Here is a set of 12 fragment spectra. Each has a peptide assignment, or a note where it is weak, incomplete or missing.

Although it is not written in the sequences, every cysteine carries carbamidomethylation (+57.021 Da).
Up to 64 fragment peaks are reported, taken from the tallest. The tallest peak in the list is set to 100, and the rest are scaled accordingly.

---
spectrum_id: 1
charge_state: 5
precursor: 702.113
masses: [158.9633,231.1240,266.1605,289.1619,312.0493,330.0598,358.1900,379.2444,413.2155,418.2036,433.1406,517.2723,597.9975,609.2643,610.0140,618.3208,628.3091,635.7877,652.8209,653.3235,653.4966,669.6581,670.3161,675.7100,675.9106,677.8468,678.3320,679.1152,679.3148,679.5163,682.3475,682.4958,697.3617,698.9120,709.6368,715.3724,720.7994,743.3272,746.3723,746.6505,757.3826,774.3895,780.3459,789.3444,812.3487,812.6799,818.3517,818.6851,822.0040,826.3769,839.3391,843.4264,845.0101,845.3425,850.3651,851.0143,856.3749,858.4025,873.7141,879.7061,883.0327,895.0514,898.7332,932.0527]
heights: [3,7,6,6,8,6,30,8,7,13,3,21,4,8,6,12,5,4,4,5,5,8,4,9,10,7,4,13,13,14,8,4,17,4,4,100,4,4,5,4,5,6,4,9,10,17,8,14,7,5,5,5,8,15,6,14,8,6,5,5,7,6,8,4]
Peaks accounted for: no assignments
Likeliest peptide: no peptide assigned

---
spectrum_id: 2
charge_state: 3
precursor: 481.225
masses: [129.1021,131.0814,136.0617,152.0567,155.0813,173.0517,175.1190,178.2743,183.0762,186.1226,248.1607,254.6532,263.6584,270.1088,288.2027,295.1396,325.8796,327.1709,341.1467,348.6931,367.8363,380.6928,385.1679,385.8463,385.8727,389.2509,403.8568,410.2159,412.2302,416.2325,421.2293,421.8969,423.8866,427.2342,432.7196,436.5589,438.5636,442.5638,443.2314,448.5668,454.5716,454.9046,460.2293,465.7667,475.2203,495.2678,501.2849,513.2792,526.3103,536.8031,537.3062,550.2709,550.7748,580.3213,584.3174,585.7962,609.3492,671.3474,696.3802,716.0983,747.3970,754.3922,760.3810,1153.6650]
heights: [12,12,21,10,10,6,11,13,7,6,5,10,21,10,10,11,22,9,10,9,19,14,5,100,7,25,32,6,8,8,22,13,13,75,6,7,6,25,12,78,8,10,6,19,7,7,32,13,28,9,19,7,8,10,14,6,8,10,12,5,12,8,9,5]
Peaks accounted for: 175.1190 -> y1 +R, 288.2027 -> y2 +L, 389.2509 -> y3 +T, 526.3103 -> y4 +H, 263.6584 -> y4(2+), 760.3810 -> y6 +SM(ox), 380.6928 -> y6(2+), 385.1679 -> b7(2+), 186.1226 -> y3-18(2+), 254.6532 -> y4-18(2+), 609.3492 -> y5-64, 696.3802 -> y6-64, 348.6931 -> y6-64(2+), 412.2302 -> b4-98, 513.2792 -> b5-98, 584.3174 -> b6-98, 671.3474 -> b7-98, 448.5668 -> p-98(3+), 475.2203 -> p-18(3+)
Likeliest peptide: RVSS(ph)TASM(ox)HTLR
Confidence: low
Runners-up: RVS(ph)STASM(ox)HTLR (very low); RVSST(ph)ASM(ox)HTLR (very low)
Same sequence; the site is what is uncertain.

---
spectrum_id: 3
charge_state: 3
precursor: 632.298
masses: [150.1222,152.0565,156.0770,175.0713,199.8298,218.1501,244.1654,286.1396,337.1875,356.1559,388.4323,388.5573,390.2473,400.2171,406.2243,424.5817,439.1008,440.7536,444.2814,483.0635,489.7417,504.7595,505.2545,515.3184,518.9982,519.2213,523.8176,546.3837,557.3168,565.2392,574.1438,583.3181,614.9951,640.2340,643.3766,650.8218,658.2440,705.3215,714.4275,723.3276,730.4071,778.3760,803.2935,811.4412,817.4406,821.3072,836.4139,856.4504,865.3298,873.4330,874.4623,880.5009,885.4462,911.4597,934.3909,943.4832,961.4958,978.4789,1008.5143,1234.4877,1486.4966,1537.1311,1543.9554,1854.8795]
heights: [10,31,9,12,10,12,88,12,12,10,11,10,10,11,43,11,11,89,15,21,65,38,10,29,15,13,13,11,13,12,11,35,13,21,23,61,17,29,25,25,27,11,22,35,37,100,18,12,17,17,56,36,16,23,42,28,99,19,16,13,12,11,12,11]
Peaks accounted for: 244.1654 -> y2 +PK, 444.2814 -> y4 +SL, 515.3184 -> y5 +A, 643.3766 -> y6 +Q, 730.4071 -> y7 +S, 817.4406 -> y8 +S, 874.4623 -> y9 +G, 961.4958 -> y10 +S, 658.2440 -> b6, 821.3072 -> b7 +Y, 934.3909 -> b8 +L, 400.2171 -> y8-18(2+), 856.4504 -> y9-18, 943.4832 -> y10-18, 286.1396 -> b3-17, 640.2340 -> b6-18, 723.3276 -> b7-98, 803.2935 -> b7-18, 836.4139 -> b8-98, 1234.4877 -> b12-18, 175.0713 -> int. SS
Likeliest peptide: KSSS(ph)STYLSGSSQASLPK
Confidence: very low
Runners-up: KS(ph)SSSTYLSGSSQASLPK (very low); KSS(ph)SSTYLSGSSQASLPK (very low); KSSSS(ph)TYLSGSSQASLPK (very low)
Same sequence; the site is what is uncertain.

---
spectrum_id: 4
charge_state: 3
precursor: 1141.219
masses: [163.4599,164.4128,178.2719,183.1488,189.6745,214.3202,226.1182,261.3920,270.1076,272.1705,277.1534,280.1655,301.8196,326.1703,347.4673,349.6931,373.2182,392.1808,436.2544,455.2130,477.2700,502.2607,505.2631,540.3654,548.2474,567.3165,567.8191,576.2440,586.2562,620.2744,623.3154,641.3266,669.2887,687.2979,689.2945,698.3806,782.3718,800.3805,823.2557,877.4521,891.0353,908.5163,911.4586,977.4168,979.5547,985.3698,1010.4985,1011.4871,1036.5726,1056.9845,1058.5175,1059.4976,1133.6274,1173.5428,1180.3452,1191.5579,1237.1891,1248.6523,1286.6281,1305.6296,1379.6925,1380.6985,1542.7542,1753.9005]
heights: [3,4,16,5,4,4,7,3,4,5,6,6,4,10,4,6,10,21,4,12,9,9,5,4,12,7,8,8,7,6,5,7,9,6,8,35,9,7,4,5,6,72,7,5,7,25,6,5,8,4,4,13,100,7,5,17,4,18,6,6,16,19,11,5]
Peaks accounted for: 272.1705 -> y2 +PR, 373.2182 -> y3 +T, 502.2607 -> y4 +E, 698.3806 -> y6 +PV, 349.6931 -> y6(2+), 908.5163 -> y8 +PL, 979.5547 -> y9 +A, 1036.5726 -> y10 +G, 1133.6274 -> y11 +P, 567.3165 -> y11(2+), 1248.6523 -> y12 +D, 1379.6925 -> y13 +M, 1542.7542 -> y14 +Y, 1059.4976 -> y19(2+), 277.1534 -> b2 +YL, 392.1808 -> b3 +D, 505.2631 -> b4 +I, 1191.5579 -> b10, 911.4586 -> y17-98(2+), 1173.5428 -> b10-18, 1286.6281 -> b11-18, 477.2700 -> a4, 226.1182 -> int. PGA, 270.1076 -> int. DPG, 326.1703 -> int. DIP, 436.2544 -> int. PGAPL, 455.2130 -> int. PIDE, 576.2440 -> int. PTS(ph)PL, 586.2562 -> int. PIDEM, 620.2744 -> int. PLYMD, 687.2979 -> int. PIDEMT, 567.8191 -> y11(2+)+i, 1380.6985 -> y13+i
Likeliest peptide: YLDIPIDEMTLPTS(ph)PLYMDPGAPLPVETPR
Confidence: fairly high

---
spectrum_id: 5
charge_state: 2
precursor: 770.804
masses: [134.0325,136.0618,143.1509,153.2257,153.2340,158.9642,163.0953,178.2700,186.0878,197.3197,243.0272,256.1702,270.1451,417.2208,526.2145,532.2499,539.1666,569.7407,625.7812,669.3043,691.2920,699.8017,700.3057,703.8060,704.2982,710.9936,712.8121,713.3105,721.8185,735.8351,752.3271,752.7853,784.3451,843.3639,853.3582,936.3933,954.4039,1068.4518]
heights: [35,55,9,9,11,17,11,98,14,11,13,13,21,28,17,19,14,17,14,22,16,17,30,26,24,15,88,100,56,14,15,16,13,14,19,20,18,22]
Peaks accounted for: 417.2208 -> y4, 532.2499 -> y5 +D, 669.3043 -> y6 +H, 784.3451 -> y7 +D, 853.3582 -> y8-98, 954.4039 -> y9-98, 1068.4518 -> y10-98, 270.1451 -> b3-18, 721.8185 -> p-98(2+)
Likeliest peptide: SSISNTS(ph)DHDGANR
Confidence: fairly high

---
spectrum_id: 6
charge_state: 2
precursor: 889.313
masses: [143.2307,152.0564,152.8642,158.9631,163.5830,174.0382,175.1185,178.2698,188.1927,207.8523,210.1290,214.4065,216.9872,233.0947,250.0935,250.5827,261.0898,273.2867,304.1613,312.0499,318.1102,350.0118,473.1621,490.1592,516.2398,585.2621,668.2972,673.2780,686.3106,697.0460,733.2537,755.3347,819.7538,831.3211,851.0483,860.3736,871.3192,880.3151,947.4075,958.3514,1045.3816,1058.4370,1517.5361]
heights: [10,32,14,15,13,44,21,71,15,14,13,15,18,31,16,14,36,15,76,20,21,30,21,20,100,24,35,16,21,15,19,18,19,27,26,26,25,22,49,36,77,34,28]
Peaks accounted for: 175.1185 -> y1 +R, 304.1613 -> y2 +E, 516.2398 -> y4 +PD, 871.3192 -> y7 +STS(ph), 958.3514 -> y8 +S, 1045.3816 -> y9 +S, 1517.5361 -> y14, 261.0898 -> b2 +ME, 318.1102 -> b3 +G, 490.1592 -> b5 +GD, 585.2621 -> y5-98, 686.3106 -> y6-98, 860.3736 -> y8-98, 947.4075 -> y9-98, 233.0947 -> a2, 880.3151 -> p-18(2+)
Likeliest peptide: MEGGDNESSSTS(ph)PDER
Confidence: high

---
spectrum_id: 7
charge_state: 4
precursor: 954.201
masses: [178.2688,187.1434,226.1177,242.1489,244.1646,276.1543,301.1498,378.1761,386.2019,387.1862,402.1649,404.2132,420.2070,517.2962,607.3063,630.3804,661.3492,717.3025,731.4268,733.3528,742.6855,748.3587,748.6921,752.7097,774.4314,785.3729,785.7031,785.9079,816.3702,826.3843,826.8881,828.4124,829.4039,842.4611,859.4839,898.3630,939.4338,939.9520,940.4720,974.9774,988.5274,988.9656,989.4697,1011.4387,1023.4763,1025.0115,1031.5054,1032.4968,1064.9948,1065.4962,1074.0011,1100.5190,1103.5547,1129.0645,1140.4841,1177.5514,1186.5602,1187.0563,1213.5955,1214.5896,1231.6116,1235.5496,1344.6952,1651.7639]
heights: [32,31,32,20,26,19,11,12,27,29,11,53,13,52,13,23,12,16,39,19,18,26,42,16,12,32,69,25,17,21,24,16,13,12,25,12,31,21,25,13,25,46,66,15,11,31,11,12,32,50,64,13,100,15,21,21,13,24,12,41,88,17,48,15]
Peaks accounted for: 276.1543 -> y2 +EK, 404.2132 -> y3 +Q, 517.2962 -> y4 +I, 630.3804 -> y5 +L, 731.4268 -> y6 +T, 859.4839 -> y7 +Q, 988.5274 -> y8 +E, 1103.5547 -> y9 +D, 1231.6116 -> y10 +Q, 1344.6952 -> y11 +L, 717.3025 -> b7, 816.3702 -> b8 +V, 1031.5054 -> b10 +SK, 1651.7639 -> b15, 826.3843 -> b15(2+), 939.4338 -> b17(2+) +PE, 988.9656 -> b18(2+) +V, 1235.5496 -> b22(2+), 386.2019 -> y3-18, 387.1862 -> y3-17, 842.4611 -> y7-17, 1213.5955 -> y10-18, 1214.5896 -> y10-17, 607.3063 -> y10-18(2+), 1100.5190 -> b11-98, 1023.4763 -> b19-18(2+), 1074.0011 -> b20-98(2+), 1186.5602 -> b22-98(2+), 226.1177 -> int. PQ, 242.1489 -> int. QL, 826.8881 -> b15(2+)+i, 989.4697 -> b18(2+)+i, 1032.4968 -> b10+i, 1187.0563 -> b22-98(2+)+i
Likeliest peptide: SGSVEQEVSKS(ph)PTRVPEVST(ph)PQLQDEQTLIQEK
Confidence: low
Runners-up: SGSVEQEVSKS(ph)PTRVPEVS(ph)TPQLQDEQTLIQEK (very low); SGSVEQEVS(ph)KSPTRVPEVST(ph)PQLQDEQTLIQEK (very low)
Same sequence; the site is what is uncertain.

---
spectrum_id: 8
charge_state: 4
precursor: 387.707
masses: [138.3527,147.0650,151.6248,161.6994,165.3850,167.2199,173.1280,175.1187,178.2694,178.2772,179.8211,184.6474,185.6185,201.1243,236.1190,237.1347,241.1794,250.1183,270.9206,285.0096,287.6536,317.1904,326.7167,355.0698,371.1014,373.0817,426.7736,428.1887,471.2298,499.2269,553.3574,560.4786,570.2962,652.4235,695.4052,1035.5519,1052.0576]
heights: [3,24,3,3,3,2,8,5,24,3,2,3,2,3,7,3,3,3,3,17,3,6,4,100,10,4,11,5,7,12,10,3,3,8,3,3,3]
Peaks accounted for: 175.1187 -> y1 +R, 553.3574 -> y4 +HLK, 652.4235 -> y5 +V, 326.7167 -> y5(2+), 426.7736 -> y7(2+) +SI, 428.1887 -> b4-98, 499.2269 -> b5-98, 250.1183 -> b5-98(2+)
Likeliest peptide: RSDS(ph)AVSIVHLKR
Confidence: low
Runners-up: RS(ph)DSAVSIVHLKR (low)
Same sequence; the site is what is uncertain.

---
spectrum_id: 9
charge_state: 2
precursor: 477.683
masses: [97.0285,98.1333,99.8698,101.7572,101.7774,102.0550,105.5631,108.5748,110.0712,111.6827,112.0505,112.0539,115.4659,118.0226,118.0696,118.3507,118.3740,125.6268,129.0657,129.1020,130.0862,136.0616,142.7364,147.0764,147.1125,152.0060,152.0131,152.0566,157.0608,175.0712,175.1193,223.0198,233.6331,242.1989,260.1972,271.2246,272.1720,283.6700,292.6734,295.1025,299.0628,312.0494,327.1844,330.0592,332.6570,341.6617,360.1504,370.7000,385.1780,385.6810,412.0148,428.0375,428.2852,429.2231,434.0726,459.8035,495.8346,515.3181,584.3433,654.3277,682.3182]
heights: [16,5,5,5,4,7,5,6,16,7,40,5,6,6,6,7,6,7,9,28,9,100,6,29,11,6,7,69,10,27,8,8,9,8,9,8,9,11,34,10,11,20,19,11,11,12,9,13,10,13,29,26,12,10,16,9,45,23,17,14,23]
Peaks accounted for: 147.1125 -> y1 +K, 260.1972 -> y2 +L, 175.0712 -> b2 +SS, 129.1020 -> y1-18, 130.0862 -> y1-17, 428.2852 -> y4-98, 515.3181 -> y5-98, 682.3182 -> y6-98, 341.6617 -> y6-98(2+), 385.1780 -> y7-98(2+), 157.0608 -> b2-18, 147.0764 -> a2
Likeliest peptide: SSS(ph)SVS(ph)LK
Confidence: medium
Runners-up: SSS(ph)S(ph)VSLK (very low); SSSS(ph)VS(ph)LK (very low)
Same sequence; the site is what is uncertain.

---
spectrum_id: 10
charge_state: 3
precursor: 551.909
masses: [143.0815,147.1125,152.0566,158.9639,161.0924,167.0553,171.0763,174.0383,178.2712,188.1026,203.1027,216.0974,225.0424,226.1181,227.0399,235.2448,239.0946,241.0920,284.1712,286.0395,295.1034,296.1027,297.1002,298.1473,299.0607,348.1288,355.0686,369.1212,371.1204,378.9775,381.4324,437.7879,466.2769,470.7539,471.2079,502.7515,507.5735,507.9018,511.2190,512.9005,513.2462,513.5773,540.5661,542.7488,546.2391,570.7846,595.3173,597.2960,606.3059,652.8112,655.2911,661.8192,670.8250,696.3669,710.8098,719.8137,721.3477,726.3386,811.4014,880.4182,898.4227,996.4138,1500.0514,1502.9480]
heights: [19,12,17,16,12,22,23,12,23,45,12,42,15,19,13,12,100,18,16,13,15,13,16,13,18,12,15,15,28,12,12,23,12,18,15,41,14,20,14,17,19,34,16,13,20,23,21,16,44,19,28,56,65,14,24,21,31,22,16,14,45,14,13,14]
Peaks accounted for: 147.1125 -> y1 +K, 284.1712 -> y2 +H, 655.2911 -> y11(2+), 719.8137 -> y12(2+) +E, 216.0974 -> b2 +NT, 466.2769 -> y4-98, 546.2391 -> y4-18, 595.3173 -> y5-98, 696.3669 -> y6-98, 898.4227 -> y8-98, 570.7846 -> y10-98(2+), 606.3059 -> y11-98(2+), 670.8250 -> y12-98(2+), 710.8098 -> y12-18(2+), 721.3477 -> y13-98(2+), 188.1026 -> a2
Likeliest peptide: NTEANKSDTES(ph)LHK
Confidence: fairly high

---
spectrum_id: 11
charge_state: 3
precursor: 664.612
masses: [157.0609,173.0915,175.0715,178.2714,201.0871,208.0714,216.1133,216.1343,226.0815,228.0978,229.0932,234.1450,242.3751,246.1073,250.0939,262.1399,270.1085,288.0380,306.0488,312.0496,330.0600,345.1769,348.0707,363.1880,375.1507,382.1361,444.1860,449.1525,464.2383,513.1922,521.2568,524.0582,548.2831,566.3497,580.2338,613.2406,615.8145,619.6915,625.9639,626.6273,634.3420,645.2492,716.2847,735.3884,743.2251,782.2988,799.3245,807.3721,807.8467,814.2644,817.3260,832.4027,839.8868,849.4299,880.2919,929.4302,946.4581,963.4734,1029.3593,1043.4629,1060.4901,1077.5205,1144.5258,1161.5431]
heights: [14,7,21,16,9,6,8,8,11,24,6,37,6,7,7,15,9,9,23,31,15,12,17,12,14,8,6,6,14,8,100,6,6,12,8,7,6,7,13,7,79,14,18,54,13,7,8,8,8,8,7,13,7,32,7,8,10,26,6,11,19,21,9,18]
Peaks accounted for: 234.1450 -> y2 +SK, 363.1880 -> y3 +E, 464.2383 -> y4 +T, 521.2568 -> y5 +G, 634.3420 -> y6 +L, 735.3884 -> y7 +T, 849.4299 -> y8 +N, 963.4734 -> y9 +N, 1077.5205 -> y10 +N, 175.0715 -> b2 +SS, 246.1073 -> b3 +A, 375.1507 -> b4 +E, 743.2251 -> b7 +SS(ph)N, 814.2644 -> b8 +A, 1029.3593 -> b10 +TN, 216.1343 -> y2-18, 345.1769 -> y3-18, 173.0915 -> y3-18(2+), 832.4027 -> y8-17, 946.4581 -> y9-17, 1060.4901 -> y10-17, 1161.5431 -> y11-17, 157.0609 -> b2-18, 228.0978 -> b3-18, 645.2492 -> b7-98, 716.2847 -> b8-98, 817.3260 -> b9-98, 201.0871 -> int. AE, 229.0932 -> int. NN, 444.1860 -> int. TNNN
Likeliest peptide: SSAESS(ph)NATNNNTLGTESK
Confidence: low
Runners-up: SSAES(ph)SNATNNNTLGTESK (low)
Same sequence; the site is what is uncertain.

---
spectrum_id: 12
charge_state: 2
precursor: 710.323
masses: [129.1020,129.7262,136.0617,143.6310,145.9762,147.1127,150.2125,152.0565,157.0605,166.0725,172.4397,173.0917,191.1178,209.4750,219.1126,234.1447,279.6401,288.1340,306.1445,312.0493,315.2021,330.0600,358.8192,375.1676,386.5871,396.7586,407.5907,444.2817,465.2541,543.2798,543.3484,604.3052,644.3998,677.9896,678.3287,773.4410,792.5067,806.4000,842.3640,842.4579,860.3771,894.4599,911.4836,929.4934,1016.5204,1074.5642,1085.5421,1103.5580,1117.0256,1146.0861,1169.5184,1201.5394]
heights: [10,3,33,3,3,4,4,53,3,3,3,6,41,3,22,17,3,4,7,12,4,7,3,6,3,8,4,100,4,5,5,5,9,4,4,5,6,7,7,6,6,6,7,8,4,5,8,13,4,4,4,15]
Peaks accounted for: 147.1127 -> y1 +K, 234.1447 -> y2 +S, 444.2817 -> y4 +PL, 543.3484 -> y5 +V, 644.3998 -> y6 +T, 773.4410 -> y7 +E, 1201.5394 -> y11, 219.1126 -> b2 +AF, 306.1445 -> b3 +S, 129.1020 -> y1-18, 842.4579 -> y8-98, 929.4934 -> y9-98, 465.2541 -> y9-98(2+), 1016.5204 -> y10-98, 1103.5580 -> y11-98, 288.1340 -> b3-18, 375.1676 -> b4-18, 191.1178 -> a2
Likeliest peptide: AFSSSS(ph)ETVPLSK
Confidence: medium
Runners-up: AFSSS(ph)SETVPLSK (very low)
Same sequence; the site is what is uncertain.

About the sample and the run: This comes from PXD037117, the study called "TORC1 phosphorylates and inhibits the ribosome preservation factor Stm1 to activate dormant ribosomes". Species in the dataset: Saccharomyces cerevisiae and Homo sapiens. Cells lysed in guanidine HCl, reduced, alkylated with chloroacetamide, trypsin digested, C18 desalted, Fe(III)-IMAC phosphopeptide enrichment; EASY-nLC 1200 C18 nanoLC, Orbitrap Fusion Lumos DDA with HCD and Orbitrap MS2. Mass spectrometer: Orbitrap Fusion Lumos.